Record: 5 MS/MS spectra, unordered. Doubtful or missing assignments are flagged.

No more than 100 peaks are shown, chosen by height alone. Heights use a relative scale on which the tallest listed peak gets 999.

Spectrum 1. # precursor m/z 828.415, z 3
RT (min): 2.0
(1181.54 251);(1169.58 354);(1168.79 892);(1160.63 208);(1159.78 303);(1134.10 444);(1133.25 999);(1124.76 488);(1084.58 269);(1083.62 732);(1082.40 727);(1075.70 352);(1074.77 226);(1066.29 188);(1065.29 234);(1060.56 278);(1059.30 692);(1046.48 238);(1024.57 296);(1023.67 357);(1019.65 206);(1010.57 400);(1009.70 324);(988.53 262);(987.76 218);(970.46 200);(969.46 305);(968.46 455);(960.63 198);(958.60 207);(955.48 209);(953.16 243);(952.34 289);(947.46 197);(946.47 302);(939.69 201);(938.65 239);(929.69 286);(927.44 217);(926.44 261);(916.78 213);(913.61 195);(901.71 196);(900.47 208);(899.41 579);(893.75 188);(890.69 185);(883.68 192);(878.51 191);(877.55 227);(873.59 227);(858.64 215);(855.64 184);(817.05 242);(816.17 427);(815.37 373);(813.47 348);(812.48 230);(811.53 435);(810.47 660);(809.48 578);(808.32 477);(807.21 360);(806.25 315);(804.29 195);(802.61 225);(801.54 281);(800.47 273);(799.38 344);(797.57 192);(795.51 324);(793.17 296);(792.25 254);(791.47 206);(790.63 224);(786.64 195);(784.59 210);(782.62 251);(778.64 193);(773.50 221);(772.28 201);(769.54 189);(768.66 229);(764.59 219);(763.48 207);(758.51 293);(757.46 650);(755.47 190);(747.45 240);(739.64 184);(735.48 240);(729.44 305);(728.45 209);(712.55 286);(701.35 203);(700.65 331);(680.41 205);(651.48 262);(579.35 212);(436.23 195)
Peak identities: y5 579.35; y6 +T 680.41; y7 +Q 808.32; y8 +C[Carbamidomethyl] 968.46; y9 +N 1082.40; y10 +V 1181.54; y12^2+ +LE 712.55; b7 729.44; b10 +AFI 1060.56; b18^2+ 1010.57; b13^2+ or a7 701.35; y8 isotope 969.46
Sequence: TKIDGN[Deamidated]VAFILEVNC[Carbamidomethyl]QTDFVAK
Confidence: likely, 65%
Could also be: TKIDGNVAFILEVNC[Carbamidomethyl]QTDFVAK isolated at M+1 (unlikely, 15%); TKIDGNVAFILEVN[Deamidated]C[Carbamidomethyl]QTDFVAK (unlikely, 5%)

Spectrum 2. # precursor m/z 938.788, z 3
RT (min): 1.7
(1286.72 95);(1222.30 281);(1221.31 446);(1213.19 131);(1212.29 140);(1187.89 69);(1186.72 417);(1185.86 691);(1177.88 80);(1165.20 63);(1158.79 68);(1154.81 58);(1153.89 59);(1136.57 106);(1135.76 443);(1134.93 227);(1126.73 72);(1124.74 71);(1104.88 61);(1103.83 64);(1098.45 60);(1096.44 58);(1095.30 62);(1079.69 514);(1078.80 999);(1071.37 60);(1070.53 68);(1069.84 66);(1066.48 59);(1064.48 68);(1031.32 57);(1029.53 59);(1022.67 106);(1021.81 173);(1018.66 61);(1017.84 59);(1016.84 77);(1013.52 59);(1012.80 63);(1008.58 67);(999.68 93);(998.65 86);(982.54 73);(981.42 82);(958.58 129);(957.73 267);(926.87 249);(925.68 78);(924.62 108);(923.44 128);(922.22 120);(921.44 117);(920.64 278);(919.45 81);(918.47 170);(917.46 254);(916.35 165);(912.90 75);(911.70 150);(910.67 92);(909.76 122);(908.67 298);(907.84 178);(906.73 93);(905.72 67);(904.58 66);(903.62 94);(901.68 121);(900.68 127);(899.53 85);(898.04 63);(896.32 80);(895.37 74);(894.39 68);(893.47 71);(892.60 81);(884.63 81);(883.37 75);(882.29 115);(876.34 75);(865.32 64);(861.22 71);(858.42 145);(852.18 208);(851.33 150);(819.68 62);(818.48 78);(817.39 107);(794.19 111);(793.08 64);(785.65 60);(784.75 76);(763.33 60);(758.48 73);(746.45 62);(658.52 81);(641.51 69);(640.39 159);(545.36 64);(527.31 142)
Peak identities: y6 746.45; y7 +A 817.39; y8 +V 916.35; y9 +L 1029.53; y15^2+ 852.18; y16^2+ +I 908.67; y19^2+ +NQV 1078.80; y20^2+ +I 1135.76; y21^2+ +T 1185.86; y22^2+ +A 1221.31; b6 545.36; b7 +I 658.52; b6-18 527.31; b7-18 640.39; b10-18 981.42; b17-18^2+ 884.63; b19^2+ or b10 999.68; b7-18 isotope 641.51
Sequence: LGAMATINQVIDQETAQ[Deamidated]LVAEEM[Oxidation]GHK
Confidence: possible, 50%
Could also be: LGAMATINQVIDQ[Deamidated]ETAQLVAEEM[Oxidation]GHK (unlikely, 15%); LGAMATINQVIDQETAQLVAEEM[Oxidation]GHK isolated at M+1 (unlikely, 10%); LGAMATINQ[Deamidated]VIDQETAQLVAEEM[Oxidation]GHK (unlikely, 10%)

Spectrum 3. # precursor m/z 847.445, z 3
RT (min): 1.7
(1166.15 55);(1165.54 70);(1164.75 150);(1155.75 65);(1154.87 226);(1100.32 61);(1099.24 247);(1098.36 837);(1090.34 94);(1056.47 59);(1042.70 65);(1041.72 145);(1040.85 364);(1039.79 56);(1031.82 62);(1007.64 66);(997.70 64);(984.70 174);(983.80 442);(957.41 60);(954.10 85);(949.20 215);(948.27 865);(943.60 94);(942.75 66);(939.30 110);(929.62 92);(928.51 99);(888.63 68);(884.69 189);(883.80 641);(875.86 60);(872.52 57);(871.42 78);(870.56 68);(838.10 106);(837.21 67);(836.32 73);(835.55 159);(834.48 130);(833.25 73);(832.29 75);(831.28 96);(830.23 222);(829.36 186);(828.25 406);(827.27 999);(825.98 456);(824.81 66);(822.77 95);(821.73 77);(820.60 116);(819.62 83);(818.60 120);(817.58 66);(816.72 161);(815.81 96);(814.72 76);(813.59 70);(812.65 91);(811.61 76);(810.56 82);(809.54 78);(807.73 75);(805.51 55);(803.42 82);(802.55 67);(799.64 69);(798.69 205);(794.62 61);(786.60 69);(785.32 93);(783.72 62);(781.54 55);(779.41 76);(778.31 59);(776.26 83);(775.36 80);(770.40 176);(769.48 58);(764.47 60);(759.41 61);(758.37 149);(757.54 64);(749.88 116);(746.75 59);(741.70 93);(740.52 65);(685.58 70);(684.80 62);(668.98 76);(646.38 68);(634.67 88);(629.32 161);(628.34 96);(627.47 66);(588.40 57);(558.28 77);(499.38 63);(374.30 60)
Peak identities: y5 499.38; y6 +K 627.47; y7 +I 740.52; y12^2+ 634.67; y14^2+ +LT 741.70; y15^2+ +N 798.69; y16^2+ +G 827.27; y17^2+ +L 883.80; y18^2+ +E 948.27; y19^2+ +A 983.80; y20^2+ +N[Deamidated] 1040.85; y21^2+ +D 1098.36; b6 646.38; b7 +E 775.36; b12-18^2+ or b6-18 628.34
Sequence: C[Carbamidomethyl]AIDN[Deamidated]AELGNLTGLLDEIKPAIAK
Confidence: probable, 95%
Could also be: -
Chemical formula: C110H186N28O38S; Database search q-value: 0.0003

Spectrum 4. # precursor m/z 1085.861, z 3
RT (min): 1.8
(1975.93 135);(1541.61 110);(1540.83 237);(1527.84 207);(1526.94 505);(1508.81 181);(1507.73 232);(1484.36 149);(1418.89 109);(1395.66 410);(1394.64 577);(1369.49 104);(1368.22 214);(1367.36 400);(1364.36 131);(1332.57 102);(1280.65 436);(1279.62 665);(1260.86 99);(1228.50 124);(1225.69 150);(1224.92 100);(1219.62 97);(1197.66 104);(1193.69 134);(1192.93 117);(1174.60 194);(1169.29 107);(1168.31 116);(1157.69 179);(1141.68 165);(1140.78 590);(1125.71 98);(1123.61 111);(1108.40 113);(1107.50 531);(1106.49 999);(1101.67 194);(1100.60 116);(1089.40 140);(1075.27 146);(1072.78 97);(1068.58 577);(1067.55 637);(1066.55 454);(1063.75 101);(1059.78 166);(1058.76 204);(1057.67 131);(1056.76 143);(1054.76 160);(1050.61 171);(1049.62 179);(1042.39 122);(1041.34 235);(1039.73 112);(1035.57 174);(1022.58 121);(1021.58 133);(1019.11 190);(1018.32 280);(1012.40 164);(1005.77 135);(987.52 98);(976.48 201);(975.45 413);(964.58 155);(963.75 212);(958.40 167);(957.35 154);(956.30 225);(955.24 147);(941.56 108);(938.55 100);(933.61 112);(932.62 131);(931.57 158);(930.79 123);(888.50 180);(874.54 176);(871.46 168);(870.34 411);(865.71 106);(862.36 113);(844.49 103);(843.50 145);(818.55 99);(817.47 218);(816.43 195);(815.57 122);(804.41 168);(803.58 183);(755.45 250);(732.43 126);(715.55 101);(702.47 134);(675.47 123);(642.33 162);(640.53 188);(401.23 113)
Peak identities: y3 +IIR 401.23; y6 +STL 702.47; y7 +D 817.47; y8 +A 888.50; y9 +F 1035.57; y11 +PF 1279.62; y11^2+ 640.53; y12 +D 1394.64; y13 +I 1507.73; y20^2+ 1075.27; y21^2+ +M 1140.78; b8 862.36; b9 +L 975.45; b10 +M 1106.49; b17^2+ 874.54; b19 +ID 1975.93; b23^2+ 1219.62; b28^2+ 1484.36; b29^2+ +I 1540.83; b9-17 958.40; b10-17 1089.40; b21-18^2+ 1101.67; y7 isotope 818.55; b9 isotope 976.48; b10 isotope 1107.50; y11 isotope 1280.65; y12 isotope 1395.66; y13 isotope 1508.81
Sequence: GINESDM[Oxidation]VLMPDASTAVIDPFFADSTLIIR isolated at M+1
Confidence: likely, 80%
Could also be: -

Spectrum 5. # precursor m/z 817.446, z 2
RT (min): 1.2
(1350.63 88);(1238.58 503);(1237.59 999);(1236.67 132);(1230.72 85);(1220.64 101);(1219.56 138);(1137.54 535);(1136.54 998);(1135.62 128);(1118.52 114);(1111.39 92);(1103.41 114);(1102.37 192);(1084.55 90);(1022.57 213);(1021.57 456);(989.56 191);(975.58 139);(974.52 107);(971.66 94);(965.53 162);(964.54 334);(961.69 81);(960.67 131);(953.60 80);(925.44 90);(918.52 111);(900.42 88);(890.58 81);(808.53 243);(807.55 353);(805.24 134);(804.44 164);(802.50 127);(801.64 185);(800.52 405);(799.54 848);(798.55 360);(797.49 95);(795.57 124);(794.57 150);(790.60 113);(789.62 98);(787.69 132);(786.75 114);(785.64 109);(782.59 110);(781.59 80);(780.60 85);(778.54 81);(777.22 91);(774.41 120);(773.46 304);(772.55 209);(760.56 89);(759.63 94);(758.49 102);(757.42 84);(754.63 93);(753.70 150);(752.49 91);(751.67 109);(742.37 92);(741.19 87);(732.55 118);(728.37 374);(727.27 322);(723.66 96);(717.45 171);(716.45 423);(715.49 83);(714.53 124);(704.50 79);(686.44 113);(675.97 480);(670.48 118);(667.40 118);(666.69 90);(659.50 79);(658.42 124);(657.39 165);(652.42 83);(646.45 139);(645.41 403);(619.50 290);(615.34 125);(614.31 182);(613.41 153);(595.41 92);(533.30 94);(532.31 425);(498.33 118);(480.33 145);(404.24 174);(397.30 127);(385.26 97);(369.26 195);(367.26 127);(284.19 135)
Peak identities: y3 +QTR 404.24; y4 +Q 532.31; y5 +L 645.41; y6 +A 716.45; y8 +FT 964.54; y9 +G 1021.57; y10 +N[Deamidated] 1136.54; y11 +T 1237.59; y11^2+ 619.50; y12 +I 1350.63; y12^2+ 675.97; y13^2+ +I 732.55; b3 +IGI 284.19; b4 +I 397.30; b5 +T 498.33; b6 +N[Deamidated] 613.41; b7 +G 670.48; b9 +FT 918.52; b10 +A 989.56; b12 +LQ 1230.72; b5-18 480.33; b6-18 595.41; b7-18 652.42; a4 369.26; y4 isotope 533.30; y5 isotope 646.45; y6 isotope 717.45; y8 isotope 965.53; y9 isotope 1022.57; y10 isotope 1137.54; y11 isotope 1238.58
Sequence: IGIITN[Deamidated]GFTALQQTR
Confidence: confident, 99%
Could also be: -
Chemical formula: C72H120N20O23; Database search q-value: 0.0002

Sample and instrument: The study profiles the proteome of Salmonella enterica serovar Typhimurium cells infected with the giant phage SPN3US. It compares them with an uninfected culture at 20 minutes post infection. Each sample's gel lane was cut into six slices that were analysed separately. For digestion, trypsin was used. Spectra were acquired on LTQ Orbitrap Velos. Fragment tolerance: 0.5 m/z.